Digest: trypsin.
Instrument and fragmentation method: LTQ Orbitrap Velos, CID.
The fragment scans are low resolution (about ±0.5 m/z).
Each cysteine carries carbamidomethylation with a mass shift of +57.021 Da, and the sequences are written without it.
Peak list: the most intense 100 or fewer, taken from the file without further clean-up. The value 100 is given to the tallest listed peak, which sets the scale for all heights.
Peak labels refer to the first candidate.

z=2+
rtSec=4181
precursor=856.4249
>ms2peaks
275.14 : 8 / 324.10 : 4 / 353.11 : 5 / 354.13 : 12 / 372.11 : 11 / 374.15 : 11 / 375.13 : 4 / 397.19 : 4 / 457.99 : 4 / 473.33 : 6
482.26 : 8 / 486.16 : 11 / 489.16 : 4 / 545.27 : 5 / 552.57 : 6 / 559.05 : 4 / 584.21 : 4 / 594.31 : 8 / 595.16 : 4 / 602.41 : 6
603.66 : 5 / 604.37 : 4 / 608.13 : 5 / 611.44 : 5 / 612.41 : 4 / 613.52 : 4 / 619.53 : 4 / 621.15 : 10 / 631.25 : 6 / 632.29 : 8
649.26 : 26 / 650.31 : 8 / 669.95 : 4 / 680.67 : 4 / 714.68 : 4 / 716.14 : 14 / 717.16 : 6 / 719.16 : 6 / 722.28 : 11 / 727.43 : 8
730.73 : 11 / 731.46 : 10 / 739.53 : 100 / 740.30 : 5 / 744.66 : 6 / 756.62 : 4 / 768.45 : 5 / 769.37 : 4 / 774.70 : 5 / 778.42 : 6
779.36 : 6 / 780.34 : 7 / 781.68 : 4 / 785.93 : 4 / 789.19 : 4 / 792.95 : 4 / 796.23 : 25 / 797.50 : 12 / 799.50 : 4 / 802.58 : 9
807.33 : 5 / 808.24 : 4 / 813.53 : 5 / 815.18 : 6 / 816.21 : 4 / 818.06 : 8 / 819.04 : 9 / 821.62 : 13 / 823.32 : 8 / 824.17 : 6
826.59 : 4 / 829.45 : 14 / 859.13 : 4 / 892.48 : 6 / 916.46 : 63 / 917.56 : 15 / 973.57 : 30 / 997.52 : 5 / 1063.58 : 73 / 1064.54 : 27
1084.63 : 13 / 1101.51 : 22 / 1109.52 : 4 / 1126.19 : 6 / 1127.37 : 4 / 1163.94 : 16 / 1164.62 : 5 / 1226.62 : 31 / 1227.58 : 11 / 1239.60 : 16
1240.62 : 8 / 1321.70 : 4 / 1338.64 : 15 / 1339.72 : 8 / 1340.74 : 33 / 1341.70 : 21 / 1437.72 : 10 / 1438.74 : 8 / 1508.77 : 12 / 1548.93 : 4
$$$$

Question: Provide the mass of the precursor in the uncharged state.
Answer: (m/z − 1.00728) × 2 = 1710.835 Da.

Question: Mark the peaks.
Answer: [(275.14, "y_3"), (374.15, "y_4"), (473.33, "y_5"), (802.58, "y_8"), (916.46, "y_10"), (1063.58, "y_11"), (1226.62, "y_12"), (1340.74, "y_13"), (739.53, "y_14^2"), (372.11, "b_3"), (486.16, "b_4"), (649.26, "b_5"), (796.23, "b_6"), (997.52, "b_9"), (1239.60, "b_11"), (1338.64, "b_12"), (1437.72, "b_13"), (1508.77, "b_14"), (354.13, "b_3-18"), (631.25, "b_5-18"), (632.29, "b_5-17"), (778.42, "b_6-18"), (779.36, "b_6-17"), (1109.52, "b_10-17"), (650.31, "b_5+i"), (917.56, "y_10+i"), (1064.54, "y_11+i"), (1227.58, "y_12+i"), (1240.62, "b_11+i"), (1339.72, "b_12+i"), (1341.70, "y_13+i"), (1438.74, "b_13+i")]

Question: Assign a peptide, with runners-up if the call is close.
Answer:
- SFHNYFGGSEIVVAGK: confident, 99%

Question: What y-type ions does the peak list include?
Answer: y3, y4, y5, y8, y10, y11, y12, y13 and y14.